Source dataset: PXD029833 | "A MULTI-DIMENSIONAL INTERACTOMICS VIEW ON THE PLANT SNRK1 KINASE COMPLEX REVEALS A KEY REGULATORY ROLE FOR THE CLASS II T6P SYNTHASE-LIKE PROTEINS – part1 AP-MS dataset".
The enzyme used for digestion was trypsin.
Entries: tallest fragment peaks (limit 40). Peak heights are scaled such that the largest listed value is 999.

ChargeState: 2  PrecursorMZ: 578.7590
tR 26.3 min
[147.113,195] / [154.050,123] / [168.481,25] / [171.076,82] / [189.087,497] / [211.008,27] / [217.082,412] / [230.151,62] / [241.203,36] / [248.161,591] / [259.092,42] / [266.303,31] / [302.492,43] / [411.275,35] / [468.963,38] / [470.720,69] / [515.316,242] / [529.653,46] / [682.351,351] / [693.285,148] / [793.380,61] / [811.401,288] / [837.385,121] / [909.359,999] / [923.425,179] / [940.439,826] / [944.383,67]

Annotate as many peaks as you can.
147.113 y1
248.161 y2
682.351 y5
811.401 y6
940.439 y7
470.720 y7^2
217.082 b2
909.359 b7
230.151 y2-H2O
793.380 y6-H2O
189.087 a2
259.092 int. EE

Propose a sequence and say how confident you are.
SEEEYRDTK
Estimated confidence: 0.99

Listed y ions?
y1, y2, y5, y6 and y7.

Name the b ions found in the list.
b2 and b7.

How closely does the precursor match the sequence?
m/z (calc) = 578.7595; error = -0.8 ppm.

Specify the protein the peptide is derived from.
Uncharacterized protein (AXX17_At5g16920, A0A178UJH9), residues 890 to 898; it is shared, with other genes numbering 3.